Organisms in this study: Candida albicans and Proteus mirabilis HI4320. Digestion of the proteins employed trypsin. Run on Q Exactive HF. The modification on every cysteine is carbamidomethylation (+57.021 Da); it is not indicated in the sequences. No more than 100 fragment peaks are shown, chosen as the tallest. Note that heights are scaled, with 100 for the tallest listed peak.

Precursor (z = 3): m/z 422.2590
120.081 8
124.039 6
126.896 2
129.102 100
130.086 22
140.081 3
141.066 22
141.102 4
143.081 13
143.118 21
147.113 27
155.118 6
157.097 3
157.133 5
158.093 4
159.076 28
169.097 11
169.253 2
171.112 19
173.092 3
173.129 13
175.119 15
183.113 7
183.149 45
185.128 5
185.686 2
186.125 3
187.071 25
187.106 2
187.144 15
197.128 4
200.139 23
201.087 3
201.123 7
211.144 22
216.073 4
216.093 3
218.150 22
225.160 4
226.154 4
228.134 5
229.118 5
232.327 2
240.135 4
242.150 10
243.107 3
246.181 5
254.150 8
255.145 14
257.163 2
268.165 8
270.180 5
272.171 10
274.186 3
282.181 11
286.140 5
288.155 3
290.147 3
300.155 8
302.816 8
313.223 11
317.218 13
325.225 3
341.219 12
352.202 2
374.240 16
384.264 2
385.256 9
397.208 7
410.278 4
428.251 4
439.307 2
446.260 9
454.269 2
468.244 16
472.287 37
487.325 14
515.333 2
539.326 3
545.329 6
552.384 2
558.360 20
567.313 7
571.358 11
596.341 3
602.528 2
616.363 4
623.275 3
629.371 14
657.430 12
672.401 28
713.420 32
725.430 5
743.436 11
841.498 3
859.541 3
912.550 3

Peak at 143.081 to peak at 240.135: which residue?
Difference 97.054, in line with proline (P) (residue mass 97.053).

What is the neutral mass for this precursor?
1263.755 Da; that is (m/z − 1.00728) times 3.

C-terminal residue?
Lysine, i.e. K.

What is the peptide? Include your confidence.
AAPLAKPAVEAVK 99%

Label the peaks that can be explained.
| m/z | ion |
|---|---|
| 129.10 | y1-H2O |
| 130.09 | y1-NH3 |
| 143.08 | b2 |
| 147.11 | y1 |
| 240.14 | b3 |
| 246.18 | y2 |
| 268.17 | b6-NH3^2 |
| 317.22 | y3 |
| 428.25 | y4-H2O |
| 446.26 | y4 |
| 545.33 | y5 |
| 616.36 | y6 |
| 713.42 | y7 |
| 912.55 | y9 |
Likely also present: GEVALGVAK, 2+, precursor 422.25. Ions: b2 187.07, y2 218.15, b3 286.14, y4 374.24, y5 487.33, y6 558.36, y7 657.43